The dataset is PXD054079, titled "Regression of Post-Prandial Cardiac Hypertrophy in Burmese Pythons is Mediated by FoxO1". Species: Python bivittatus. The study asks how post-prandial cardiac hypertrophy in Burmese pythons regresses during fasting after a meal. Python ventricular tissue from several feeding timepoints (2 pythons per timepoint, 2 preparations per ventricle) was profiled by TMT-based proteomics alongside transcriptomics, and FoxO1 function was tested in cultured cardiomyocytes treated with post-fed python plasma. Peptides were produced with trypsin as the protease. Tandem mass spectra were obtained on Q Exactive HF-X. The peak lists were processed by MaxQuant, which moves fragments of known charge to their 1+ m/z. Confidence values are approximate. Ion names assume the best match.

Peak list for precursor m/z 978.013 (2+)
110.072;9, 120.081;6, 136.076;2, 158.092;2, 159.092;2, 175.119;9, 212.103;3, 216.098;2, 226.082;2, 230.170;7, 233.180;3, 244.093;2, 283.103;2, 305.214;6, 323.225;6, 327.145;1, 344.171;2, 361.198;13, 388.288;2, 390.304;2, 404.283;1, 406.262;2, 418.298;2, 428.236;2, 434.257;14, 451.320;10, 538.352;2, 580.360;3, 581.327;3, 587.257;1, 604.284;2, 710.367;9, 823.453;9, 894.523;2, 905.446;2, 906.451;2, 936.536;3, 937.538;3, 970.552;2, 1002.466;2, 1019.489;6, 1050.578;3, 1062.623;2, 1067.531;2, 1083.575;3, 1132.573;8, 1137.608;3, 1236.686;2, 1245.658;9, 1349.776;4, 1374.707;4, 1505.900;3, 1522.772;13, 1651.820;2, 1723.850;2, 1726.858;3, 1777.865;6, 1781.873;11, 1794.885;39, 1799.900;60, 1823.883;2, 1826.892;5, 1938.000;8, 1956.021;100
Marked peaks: 175.119 (y1 +R) | 361.198 (y2 +W) | 604.284 (y4 +NE) | 905.446 (y7 +SLT) | 1019.489 (y8 +N) | 1132.573 (y9 +L) | 1245.658 (y10 +L) | 1374.707 (y11 +E) | 434.257 (b1 +(tmtpro)-E) | 581.327 (b2 +F) | 710.367 (b3 +E) | 823.453 (b4 +L) | 936.536 (b5 +L) | 1050.578 (b6 +N) | 1137.608 (b7 +S) | 158.092 (y1-NH3) | 344.171 (y2-NH3) | 587.257 (y4-NH3) | 1002.466 (y8-NH3) | 406.262 (a1) | 120.081 (imm. F) | 159.092 (imm. W) | 305.214 (cleaved tag) | 906.451 (y7 13C) | 937.538 (b5 13C)
Top hit: (tmtpro)-EFELLNSLTNEWR
Estimated probability: 99%
Monoisotopic mass: 1954.0121 Da | Bonds covered: 10 of 12 | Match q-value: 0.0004 | Protein's organism: Python bivittatus | Neutral mass: 1954.011 Da | Residues the ladder does not order: L8-T9, N10-E11